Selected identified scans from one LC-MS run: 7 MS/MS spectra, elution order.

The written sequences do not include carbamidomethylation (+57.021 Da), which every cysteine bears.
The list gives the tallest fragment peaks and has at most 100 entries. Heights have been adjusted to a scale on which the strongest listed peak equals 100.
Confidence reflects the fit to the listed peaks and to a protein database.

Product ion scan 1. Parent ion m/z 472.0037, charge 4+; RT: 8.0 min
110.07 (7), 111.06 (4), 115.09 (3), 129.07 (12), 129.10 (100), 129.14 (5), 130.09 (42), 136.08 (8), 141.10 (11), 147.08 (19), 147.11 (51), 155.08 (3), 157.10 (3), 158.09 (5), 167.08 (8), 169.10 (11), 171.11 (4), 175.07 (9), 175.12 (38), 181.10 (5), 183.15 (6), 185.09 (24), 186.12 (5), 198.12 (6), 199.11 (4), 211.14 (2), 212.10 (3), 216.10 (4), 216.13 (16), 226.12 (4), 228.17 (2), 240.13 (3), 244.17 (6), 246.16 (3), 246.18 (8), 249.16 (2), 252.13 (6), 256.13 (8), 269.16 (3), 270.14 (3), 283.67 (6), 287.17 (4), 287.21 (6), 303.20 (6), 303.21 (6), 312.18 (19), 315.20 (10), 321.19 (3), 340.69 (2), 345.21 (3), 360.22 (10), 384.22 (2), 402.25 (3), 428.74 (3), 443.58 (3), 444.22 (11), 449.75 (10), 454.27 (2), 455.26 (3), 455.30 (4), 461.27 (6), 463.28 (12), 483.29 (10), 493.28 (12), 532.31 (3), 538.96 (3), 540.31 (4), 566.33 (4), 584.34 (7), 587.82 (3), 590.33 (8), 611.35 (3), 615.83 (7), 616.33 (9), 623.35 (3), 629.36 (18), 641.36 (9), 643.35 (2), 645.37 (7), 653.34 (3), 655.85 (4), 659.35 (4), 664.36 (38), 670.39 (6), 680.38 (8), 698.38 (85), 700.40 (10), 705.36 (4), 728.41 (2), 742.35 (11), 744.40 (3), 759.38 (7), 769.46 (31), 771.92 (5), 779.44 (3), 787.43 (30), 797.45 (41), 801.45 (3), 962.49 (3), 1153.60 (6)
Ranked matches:
#1 SSPASKPGSTPSRPSSAKR (90%)
Bond coverage: 9 of 18
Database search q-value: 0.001
Source protein: Microtubule-associated protein RP/EB family member 2 (Mapre2, Q8R001)
Taxon: Mus musculus
Observed mass: 1883.986 Da
Stretches of unproven order: P3-A4, G8-T10, P11-R13, P14-A17
Peak assignments: a2+ 147.08, y1-NH3+ 158.09, b2+ 175.07, y1+ 175.12, y2+ 303.21, y9++ 493.28, y12++ 615.83, y12++ 13C 616.33, y6+ 645.37, y13-NH3++ 655.85, y13++ 664.36, y14++ 728.41, y15++ 771.92

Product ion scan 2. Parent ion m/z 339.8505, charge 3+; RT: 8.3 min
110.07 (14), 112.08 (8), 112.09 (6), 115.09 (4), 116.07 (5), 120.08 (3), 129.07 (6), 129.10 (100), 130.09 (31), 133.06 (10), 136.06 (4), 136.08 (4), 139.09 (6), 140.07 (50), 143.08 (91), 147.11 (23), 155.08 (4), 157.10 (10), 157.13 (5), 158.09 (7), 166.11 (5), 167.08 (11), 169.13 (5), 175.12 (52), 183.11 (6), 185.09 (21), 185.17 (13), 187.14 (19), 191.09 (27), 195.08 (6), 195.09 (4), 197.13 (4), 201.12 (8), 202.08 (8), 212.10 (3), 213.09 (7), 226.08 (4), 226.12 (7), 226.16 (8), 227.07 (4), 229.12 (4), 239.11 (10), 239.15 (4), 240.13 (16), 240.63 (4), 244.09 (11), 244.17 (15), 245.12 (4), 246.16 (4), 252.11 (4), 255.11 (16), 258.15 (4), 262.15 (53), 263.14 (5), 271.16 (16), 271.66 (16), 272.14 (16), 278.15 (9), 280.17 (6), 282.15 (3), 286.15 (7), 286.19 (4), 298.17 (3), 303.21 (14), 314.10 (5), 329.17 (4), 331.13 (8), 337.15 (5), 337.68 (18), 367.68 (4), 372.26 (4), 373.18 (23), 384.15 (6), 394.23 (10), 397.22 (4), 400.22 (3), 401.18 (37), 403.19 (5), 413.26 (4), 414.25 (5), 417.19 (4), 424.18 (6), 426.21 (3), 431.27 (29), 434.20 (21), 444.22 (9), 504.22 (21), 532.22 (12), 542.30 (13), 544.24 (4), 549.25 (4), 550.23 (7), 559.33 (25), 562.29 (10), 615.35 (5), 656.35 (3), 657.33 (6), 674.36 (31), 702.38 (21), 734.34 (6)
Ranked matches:
#1 VLAGDKGDSR (90%)
#2 ETLDQQKR (5%)
Another sequence also explains some of the peaks.
Bond coverage: 6 of 9
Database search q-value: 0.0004
Source protein: TRAF3-interacting protein 1 (Traf3ip1, Q149C2)
Taxon: Mus musculus
Observed mass: 1016.530 Da
Stretches of unproven order: V1-L2, G4-D5, G7-D8
Peak assignments, assuming the first: Imm-R-NH3 112.09, y1-NH3+ 158.09, y1+ 175.12, a2+ 185.17, y2-NH3+ 245.12, y2+ 262.15, y7++ 367.68, y8++ 403.19, y4+ 434.20, y5+ 562.29, y7+ 734.34

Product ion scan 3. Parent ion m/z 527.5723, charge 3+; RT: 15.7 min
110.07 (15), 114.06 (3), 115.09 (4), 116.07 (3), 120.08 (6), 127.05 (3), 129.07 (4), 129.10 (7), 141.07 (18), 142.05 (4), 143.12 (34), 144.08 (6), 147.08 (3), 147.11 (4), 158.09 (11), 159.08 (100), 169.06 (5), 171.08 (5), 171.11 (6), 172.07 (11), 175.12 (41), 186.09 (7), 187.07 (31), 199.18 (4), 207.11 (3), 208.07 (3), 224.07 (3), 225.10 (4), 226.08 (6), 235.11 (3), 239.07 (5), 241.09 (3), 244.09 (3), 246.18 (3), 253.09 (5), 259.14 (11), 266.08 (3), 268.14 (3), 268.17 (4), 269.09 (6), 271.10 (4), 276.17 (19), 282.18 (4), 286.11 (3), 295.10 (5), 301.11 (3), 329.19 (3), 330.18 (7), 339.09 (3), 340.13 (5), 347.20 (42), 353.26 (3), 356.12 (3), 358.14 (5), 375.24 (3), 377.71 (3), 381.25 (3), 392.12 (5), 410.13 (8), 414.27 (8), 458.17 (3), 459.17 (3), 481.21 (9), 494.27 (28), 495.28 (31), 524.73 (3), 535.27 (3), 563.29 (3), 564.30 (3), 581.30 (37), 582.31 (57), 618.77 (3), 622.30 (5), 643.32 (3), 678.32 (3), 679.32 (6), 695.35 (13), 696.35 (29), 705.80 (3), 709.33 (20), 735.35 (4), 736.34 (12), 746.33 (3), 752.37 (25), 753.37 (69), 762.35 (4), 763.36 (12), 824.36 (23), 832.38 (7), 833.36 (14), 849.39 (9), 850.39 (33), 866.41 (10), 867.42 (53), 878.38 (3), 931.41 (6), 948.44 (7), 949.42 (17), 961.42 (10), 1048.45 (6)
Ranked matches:
#1 GLSSSTSHDSSCSLR (99%)
Bond coverage: 10 of 14
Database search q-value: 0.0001
Source protein: SUN domain-containing protein 1 (Sun1, Q9D666)
Taxon: Mus musculus
Observed mass: 1579.695 Da
Stretches of unproven order: G1-L2, S5-T6, S13-L14
Peak assignments: Imm-H 110.07, a2+ 143.12, y1-NH3+ 158.09, b2+ 171.11, y1+ 175.12, y3+ 375.24, y8++ 481.21, y9++ 524.73, y4+ 535.27, y11++ 618.77, y5+ 622.30, y13++ 705.80, y6+ 709.33, y7+ 824.36, y8+ 961.42, y9+ 1048.45

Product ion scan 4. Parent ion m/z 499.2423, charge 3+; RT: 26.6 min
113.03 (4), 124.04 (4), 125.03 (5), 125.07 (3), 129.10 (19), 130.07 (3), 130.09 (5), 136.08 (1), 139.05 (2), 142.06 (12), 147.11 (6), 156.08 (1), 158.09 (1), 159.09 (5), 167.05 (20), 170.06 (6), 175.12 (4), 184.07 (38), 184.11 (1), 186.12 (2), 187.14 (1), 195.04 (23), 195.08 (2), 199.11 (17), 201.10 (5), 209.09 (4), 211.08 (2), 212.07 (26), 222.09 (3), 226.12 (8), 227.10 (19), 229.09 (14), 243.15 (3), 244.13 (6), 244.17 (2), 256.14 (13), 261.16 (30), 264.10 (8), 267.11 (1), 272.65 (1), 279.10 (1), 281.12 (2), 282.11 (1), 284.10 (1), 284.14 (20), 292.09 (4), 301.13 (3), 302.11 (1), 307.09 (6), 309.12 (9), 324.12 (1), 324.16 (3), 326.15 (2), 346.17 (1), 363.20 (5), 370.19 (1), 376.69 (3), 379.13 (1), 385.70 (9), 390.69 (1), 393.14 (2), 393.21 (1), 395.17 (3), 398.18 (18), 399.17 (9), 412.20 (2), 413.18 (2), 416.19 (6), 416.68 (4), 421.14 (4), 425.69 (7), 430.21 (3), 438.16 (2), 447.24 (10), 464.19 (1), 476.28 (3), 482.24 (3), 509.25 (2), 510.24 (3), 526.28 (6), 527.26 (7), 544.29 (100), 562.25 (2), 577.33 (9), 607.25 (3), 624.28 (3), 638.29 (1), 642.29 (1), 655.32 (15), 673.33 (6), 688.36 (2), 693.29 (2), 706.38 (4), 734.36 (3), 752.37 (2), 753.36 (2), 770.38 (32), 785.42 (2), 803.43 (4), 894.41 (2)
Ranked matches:
#1 GKSSSDMPETITSR (90%)
Bond coverage: 8 of 13
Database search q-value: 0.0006
Observed mass: 1494.705 Da
Stretches of unproven order: G1-K2, S3-D6, T12-S13
Peak assignments: y1-NH3+ 158.09, y1+ 175.12, b2+ 186.12, y3-NH3+ 346.17, y3+ 363.20, y7-H2O++ 393.21, y4+ 476.28, b6+ 562.25, y5+ 577.33, y6-H2O+ 688.36, b7+ 693.29, y6+ 706.38, y7-H2O+ 785.42, y7+ 803.43

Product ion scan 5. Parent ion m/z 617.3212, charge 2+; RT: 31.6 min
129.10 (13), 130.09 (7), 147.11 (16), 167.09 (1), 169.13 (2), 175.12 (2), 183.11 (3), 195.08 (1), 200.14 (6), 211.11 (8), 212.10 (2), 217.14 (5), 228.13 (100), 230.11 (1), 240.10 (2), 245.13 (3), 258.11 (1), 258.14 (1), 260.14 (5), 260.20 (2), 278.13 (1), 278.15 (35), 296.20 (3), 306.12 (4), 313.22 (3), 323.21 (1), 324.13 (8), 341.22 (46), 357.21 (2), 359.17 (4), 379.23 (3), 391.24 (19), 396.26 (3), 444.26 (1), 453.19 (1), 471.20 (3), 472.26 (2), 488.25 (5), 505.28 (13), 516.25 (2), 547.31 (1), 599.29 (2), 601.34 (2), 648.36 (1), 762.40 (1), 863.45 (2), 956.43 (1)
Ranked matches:
#1 QELTNTSAELK (90%)
Bond coverage: 7 of 10
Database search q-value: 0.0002
Source protein: Leucine-rich repeat-containing protein 45 (Lrrc45, Q8CIM1)
Taxon: Mus musculus
Observed mass: 1232.628 Da
Stretches of unproven order: Q1-E2, S7-E9
Peak assignments: y1-H2O+ 129.10, y1-NH3+ 130.09, y1+ 147.11, a2+ 230.11, b2-H2O+ 240.10, b2+ 258.11, y2+ 260.20, y5+ 547.31, y6+ 648.36, y7+ 762.40, y8+ 863.45, b9-H2O+ 956.43

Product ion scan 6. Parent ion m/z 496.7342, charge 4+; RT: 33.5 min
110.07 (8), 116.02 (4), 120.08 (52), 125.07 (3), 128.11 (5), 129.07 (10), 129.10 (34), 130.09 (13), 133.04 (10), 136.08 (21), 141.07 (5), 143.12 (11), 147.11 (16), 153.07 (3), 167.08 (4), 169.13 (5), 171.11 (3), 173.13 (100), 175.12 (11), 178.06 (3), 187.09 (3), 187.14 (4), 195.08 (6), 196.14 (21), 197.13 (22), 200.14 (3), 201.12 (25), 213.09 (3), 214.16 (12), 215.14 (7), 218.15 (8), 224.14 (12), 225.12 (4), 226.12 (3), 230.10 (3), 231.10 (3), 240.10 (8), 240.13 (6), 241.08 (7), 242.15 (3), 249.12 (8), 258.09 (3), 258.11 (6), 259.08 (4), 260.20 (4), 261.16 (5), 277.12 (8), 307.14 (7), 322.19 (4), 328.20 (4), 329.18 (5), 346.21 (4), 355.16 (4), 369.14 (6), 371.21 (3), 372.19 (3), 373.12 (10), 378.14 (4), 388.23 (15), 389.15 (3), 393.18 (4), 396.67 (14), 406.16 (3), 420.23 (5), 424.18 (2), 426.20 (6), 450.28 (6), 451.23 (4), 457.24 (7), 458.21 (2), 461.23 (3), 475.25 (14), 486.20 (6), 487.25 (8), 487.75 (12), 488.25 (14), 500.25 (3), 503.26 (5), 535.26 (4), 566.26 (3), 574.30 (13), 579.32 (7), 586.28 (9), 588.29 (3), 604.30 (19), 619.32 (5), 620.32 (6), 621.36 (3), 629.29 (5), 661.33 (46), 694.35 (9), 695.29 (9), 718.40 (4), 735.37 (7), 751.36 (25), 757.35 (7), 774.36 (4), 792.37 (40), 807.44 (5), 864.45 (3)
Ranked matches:
#1 EKDASTCQEQLDEFRK (90%)
Bond coverage: 6 of 15
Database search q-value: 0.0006
Source protein: Microtubule-actin cross-linking factor 1, isoforms 1/2/3/4 (Macf1, Q9QXZ0)
Taxon: Mus musculus
Observed mass: 1982.908 Da
Stretches of unproven order: E1-D3, A4-Q10, F14-R15
Peak assignments: Imm-F 120.08, y1-H2O+ 129.10, y1-NH3+ 130.09, Imm-C(cam) 133.04, y1+ 147.11, b3++ 187.09, b2-H2O+ 240.13, b3-H2O+ 355.16, b4-H2O+ 426.20, y3+ 450.28, y4+ 579.32, y9-NH3++ 588.29, y5+ 694.35, y6+ 807.44

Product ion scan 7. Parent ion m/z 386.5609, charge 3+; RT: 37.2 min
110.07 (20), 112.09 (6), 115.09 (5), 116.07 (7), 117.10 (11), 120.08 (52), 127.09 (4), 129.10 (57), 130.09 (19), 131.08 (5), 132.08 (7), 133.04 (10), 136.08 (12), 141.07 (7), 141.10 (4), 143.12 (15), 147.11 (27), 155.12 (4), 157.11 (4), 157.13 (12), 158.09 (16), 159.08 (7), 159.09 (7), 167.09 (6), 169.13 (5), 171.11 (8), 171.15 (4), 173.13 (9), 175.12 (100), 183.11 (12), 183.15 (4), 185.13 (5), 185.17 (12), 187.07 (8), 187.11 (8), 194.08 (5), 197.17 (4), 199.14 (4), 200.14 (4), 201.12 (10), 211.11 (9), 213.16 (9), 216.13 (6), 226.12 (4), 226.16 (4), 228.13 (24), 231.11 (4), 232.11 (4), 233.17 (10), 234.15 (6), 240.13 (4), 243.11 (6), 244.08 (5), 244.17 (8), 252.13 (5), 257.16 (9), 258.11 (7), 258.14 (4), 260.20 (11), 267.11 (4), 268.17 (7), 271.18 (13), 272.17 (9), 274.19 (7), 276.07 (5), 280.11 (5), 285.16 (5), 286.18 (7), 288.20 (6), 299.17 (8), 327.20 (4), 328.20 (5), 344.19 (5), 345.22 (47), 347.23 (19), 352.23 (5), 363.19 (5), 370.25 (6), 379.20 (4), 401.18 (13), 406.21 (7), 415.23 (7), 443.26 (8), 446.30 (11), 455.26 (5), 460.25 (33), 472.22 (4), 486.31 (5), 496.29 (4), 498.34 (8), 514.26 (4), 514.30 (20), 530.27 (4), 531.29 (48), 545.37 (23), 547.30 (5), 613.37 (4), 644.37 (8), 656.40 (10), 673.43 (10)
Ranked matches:
#1 SKGAVAIADAVR (99%)
Bond coverage: 9 of 11
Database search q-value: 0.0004
Source protein: Ran GTPase-activating protein 1 (Rangap1, P46061)
Taxon: Mus musculus
Observed mass: 1156.661 Da
Stretches of unproven order: S1-K2, G3-A4
Peak assignments: Imm-R-NH3 112.09, y1-H2O+ 157.11, y1-NH3+ 158.09, y1+ 175.12, b2+ 216.13, int GAV 228.13, y2-NH3+ 257.16, int ADA 258.11, y2+ 274.19, int GAVA 299.17, y3-NH3+ 328.20, b4+ 344.19, y3+ 345.22, b5+ 443.26, y4+ 460.25, a6+ 486.31, b6-H2O+ 496.29, y5-NH3+ 514.26, b6+ 514.30, y5+ 531.29, y6+ 644.37

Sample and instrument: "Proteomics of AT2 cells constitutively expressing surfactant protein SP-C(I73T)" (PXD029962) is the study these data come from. In terms of species, the sample is from Mus musculus. Proteomic comparison of isolated lung alveolar type 2 cells from postnatal day 21 mice. Mice carry the surfactant protein C I73T knock-in mutation, with or without AT2-specific Emc3 deletion, and are compared with controls. The aim is to see how Emc3 loss changes the proteome altered by the mutation. Conditions of this sample: strain: C57BL/6J; material: isolated lung alveolar type 2 cells; genotype: Sftpc I73T knock-in (I73T/CreERT). The proteins were cleaved with trypsin. Measured on Q Exactive HF (HCD).